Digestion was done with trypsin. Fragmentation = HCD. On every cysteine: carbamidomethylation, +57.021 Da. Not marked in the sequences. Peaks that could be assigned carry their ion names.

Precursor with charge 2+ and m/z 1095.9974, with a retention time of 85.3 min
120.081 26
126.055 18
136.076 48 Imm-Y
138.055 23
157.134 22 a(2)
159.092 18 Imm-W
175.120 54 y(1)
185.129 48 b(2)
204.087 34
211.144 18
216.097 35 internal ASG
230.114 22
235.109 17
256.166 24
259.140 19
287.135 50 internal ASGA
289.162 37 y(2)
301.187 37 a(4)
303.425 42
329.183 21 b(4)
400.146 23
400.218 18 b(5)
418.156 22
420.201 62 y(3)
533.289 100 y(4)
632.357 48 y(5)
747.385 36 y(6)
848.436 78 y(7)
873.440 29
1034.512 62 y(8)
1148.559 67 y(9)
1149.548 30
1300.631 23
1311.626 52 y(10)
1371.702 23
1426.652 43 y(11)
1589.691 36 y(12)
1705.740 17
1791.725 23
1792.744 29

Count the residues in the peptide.
It contains 19 residues.

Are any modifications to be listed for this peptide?
No, none.

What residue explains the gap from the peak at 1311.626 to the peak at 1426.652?
The observed gap, 115.026, agrees with the residue mass of aspartate (D), 115.027.

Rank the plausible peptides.
- IASGASDYDYNWTDVLMNR, high, 99%